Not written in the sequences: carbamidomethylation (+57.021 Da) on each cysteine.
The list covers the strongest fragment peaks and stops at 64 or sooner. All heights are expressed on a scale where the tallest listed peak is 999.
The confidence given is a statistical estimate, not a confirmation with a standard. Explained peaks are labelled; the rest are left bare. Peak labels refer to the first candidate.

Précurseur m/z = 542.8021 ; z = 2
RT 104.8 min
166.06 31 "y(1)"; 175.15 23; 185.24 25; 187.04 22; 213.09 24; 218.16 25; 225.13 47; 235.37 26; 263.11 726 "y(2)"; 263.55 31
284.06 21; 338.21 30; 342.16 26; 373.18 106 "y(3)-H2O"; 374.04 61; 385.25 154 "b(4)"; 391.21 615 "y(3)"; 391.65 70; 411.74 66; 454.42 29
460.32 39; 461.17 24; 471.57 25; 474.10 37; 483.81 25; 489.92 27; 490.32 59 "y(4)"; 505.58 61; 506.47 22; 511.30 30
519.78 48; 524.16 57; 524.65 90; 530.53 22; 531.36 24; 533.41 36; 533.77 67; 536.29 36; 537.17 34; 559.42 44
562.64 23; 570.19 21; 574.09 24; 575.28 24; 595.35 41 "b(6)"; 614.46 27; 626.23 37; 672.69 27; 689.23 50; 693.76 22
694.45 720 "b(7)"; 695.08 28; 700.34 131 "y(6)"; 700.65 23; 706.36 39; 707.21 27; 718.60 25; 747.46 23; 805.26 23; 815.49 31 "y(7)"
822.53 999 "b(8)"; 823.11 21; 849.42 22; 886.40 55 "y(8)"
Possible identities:
  VVADPLVQPF, 0.99
Modifications: none; Calculated monoisotopic mass: 1083.5964 Da; Mass error: -6.3 ppm; Backbone bonds with an ion: 7 of 9; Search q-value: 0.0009; Protein's organism: Prymnesium parvum; Precursor neutral mass: 1083.590 Da; Specificity: one end was not made by the enzyme; Order not shown by the fragments: P5-L6

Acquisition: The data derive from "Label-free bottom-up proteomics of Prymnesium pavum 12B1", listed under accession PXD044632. Derived from Prymnesium parvum. The sample: strain: 12B1; material: lyophilized cell pellet; extract: tryptic peptides (urea/SDS lysate). The sample was digested using trypsin. Mass spectrometer Orbitrap Fusion, fragmentation CID. Fragment masses are of low resolution, good to about 0.5 m/z.